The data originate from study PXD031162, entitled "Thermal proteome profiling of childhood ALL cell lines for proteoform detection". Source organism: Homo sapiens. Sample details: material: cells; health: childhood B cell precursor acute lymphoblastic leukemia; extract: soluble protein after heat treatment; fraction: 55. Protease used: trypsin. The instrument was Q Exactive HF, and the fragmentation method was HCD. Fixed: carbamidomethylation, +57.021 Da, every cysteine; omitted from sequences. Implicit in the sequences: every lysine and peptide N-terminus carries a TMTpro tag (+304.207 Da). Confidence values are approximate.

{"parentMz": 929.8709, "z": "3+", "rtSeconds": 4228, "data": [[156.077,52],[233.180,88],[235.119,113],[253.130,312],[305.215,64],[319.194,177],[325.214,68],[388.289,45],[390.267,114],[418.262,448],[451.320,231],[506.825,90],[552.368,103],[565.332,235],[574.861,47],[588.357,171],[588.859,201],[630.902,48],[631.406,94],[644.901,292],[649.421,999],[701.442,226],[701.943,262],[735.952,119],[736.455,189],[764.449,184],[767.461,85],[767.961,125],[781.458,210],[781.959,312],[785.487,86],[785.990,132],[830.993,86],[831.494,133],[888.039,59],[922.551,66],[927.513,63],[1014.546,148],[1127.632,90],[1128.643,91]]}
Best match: KFQYLLCVLSYDPTK 99%
PTMs: only the fixed ones
Explained intensity: 62%
Bond coverage: 12 of 14
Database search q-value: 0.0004
Protein: Thiopurine S-methyltransferase (TPMT, P51580)
Protein positions: 177-191
Precursor neutral mass: 2786.591 Da
Explained peaks: 649.421: y3; 781.959: b7^2 iso1; 644.901: b5^2; 701.943: b6^2 iso1; 451.320: y1; 701.442: b6^2; 781.458: b7^2; 588.859: b4^2 iso1; 764.449: y4; 588.357: b4^2; 1014.546: y6; 831.494: b8^2 iso1; 552.368: y2; 631.406: y3-H2O; 1128.643: y7 iso1; 506.825: b3^2; 1127.632: y7; 830.993: b8^2; 325.214: y3^2; 305.215: tag ion; 927.513: y5